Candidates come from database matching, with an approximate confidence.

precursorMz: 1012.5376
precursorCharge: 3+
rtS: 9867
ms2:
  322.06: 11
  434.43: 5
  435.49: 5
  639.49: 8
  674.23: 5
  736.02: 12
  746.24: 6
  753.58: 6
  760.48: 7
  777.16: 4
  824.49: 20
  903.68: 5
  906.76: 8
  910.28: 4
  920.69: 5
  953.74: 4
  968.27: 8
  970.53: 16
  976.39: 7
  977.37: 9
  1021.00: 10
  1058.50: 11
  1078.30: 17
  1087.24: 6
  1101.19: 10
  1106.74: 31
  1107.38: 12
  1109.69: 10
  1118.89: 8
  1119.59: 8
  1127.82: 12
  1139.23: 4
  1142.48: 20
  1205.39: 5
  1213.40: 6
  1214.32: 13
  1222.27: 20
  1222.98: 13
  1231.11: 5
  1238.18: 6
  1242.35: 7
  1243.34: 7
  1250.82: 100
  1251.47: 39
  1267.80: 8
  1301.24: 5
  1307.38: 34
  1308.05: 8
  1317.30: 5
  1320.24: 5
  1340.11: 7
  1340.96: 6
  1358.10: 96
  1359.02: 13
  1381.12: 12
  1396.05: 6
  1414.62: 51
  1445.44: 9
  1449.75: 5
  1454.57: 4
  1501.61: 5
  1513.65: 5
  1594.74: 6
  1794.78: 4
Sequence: AHITLGC[Carbamidomethyl]AGDVEAVQTGIDLLEIVRQEK 0.99
Mods: carbamidomethylation on C7 | Elemental formula: C130H219N37O44S | Monoisotopic mass: 3034.5757 Da | Precursor mass error: +5.0 ppm | Bonds covered: 13 of 27 | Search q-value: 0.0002 | Protein match: 2',3'-cyclic-nucleotide 3'-phosphodiesterase (CNP, P06623) | Observed mass: 3034.591 Da | Order taken from the database: A1-H2, V11-E12, A13-D19, L20-Q26
Peak assignments:
m/z 1127.82: y9
m/z 906.76: y16^2
m/z 1021.00: y18^2
m/z 1078.30: y19^2
m/z 1106.74: y20^2
m/z 1142.48: y21^2
m/z 1222.27: y22^2
m/z 1250.82: y23^2
m/z 1307.38: y24^2
m/z 1358.10: y25^2
m/z 1414.62: y26^2
m/z 322.06: b3
m/z 824.49: b8
m/z 1381.12: b26^2
m/z 1445.44: b27^2
m/z 1109.69: y9-H2O
m/z 1213.40: y22-H2O^2
m/z 1308.05: b25-H2O^2

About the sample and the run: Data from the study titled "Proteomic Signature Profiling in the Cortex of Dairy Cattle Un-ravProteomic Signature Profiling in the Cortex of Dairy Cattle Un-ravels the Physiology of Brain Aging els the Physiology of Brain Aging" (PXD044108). Sample from Bos taurus. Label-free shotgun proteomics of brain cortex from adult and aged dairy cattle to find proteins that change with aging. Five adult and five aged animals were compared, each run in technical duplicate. Sample details: material: brain cortex; health: healthy; treatment: aged (16-24 years). Proteins were cut into peptides with trypsin. Instrument: LTQ Orbitrap (fragmentation by CID). Fragments were measured at unit resolution, so match them within 0.5 m/z.